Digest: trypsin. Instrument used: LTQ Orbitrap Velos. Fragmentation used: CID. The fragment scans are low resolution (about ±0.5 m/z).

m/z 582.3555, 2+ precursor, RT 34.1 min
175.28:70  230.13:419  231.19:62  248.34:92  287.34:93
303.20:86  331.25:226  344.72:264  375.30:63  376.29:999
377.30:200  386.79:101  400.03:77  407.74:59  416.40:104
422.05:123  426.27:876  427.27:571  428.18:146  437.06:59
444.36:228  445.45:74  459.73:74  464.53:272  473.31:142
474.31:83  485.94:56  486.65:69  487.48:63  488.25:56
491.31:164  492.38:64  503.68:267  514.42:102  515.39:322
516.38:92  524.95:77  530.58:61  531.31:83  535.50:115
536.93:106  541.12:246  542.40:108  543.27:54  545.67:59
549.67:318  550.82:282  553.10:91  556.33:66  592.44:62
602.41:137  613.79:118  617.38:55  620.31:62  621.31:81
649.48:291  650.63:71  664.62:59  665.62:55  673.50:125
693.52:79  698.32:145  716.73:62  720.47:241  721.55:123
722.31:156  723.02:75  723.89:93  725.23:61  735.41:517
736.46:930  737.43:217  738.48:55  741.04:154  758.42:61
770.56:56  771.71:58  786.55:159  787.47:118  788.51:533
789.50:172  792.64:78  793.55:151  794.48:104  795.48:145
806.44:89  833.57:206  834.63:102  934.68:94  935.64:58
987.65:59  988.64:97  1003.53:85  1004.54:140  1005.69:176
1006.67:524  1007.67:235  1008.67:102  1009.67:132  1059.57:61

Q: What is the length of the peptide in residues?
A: The peptide is 7 residues long.

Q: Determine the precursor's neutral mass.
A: A neutral mass of 1162.696 Da follows from (m/z − 1.00728) × 2.

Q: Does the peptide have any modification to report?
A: Yes. What should be reported: a TMT 6/10/11-plex tag on the N-terminus and a TMT 6/10/11-plex tag on K7.

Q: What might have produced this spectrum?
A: [+229.1629]-TLASADK[+229.1629] - 0.98

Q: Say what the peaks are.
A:
| m/z | ion |
|---|---|
| 303.20 | a1 |
| 331.25 | b1 |
| 376.29 | y1 |
| 377.30 | y1 M+1 |
| 416.40 | a2 |
| 426.27 | b2-H2O |
| 444.36 | b2 |
| 445.45 | b2 M+1 |
| 473.31 | y2-H2O |
| 491.31 | y2 |
| 492.38 | y2 M+1 |
| 515.39 | b3 |
| 516.38 | b3 M+1 |
| 602.41 | b4 |
| 649.48 | y4 |
| 650.63 | y4 M+1 |
| 673.50 | b5 |
| 720.47 | y5 |
| 721.55 | y5 M+1 |
| 770.56 | b6-H2O |
| 788.51 | b6 |
| 789.50 | b6 M+1 |
| 833.57 | y6 |
| 834.63 | y6 M+1 |

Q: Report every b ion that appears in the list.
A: b1, b2, b3, b4, b5 and b6.

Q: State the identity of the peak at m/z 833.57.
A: The peak at m/z 833.57 is y6: the last 6 residues (LASADK), charge 1+.

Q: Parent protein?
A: ABC1 atypical kinase-like domain-containing protein (PCAL00307_LOCUS4023, A0A7S4E483), residues 678 to 684.

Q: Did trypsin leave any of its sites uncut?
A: None present.